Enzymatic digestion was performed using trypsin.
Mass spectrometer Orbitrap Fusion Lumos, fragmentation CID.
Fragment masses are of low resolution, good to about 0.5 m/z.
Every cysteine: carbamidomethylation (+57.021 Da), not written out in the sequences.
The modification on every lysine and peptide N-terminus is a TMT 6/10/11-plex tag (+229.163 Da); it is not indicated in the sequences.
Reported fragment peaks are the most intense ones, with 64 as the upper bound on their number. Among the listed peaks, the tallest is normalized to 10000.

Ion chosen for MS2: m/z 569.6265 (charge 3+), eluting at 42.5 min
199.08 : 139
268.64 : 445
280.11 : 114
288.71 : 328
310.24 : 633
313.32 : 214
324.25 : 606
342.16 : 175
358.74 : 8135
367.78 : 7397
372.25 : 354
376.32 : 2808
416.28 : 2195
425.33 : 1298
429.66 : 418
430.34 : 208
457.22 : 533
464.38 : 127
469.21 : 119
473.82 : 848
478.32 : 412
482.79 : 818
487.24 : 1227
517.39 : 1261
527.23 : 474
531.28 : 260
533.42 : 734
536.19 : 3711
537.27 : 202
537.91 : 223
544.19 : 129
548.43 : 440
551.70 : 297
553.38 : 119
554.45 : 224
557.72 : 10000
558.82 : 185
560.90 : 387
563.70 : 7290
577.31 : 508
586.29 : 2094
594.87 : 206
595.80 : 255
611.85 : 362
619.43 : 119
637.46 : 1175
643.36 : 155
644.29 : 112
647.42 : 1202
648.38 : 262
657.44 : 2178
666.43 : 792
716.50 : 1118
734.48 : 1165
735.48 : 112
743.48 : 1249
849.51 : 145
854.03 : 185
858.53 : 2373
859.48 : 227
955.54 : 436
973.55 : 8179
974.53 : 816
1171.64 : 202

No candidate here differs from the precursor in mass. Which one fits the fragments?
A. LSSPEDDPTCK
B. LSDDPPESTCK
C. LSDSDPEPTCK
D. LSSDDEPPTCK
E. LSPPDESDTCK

Answer: A, LSSPEDDPTCK. Matched fragment ions of the b and y series: 16 for A, 7 for B, 10 for C, 13 for D and 8 for E.

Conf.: near certain
Matched peaks:
mz,ion
268.64,y2++
367.78,y4++
372.25,b5++
376.32,y1
416.28,y5-H2O++
425.33,y5++
430.34,b2
473.82,y6-H2O++
478.32,b7-H2O++
482.79,y6++
487.24,b7++
517.39,b3
536.19,b8++ or y2
563.70,precursor-H2O+++
577.31,b9-H2O++
586.29,b9++
595.80,y8++
637.46,y3
657.44,b10-H2O++
666.43,b10++
716.50,y4-H2O
734.48,y4
735.48,y4 isotope
743.48,b5
849.51,y5
858.53,b6
859.48,b6 isotope
955.54,b7-H2O
973.55,b7
974.53,b7 isotope
1171.64,b9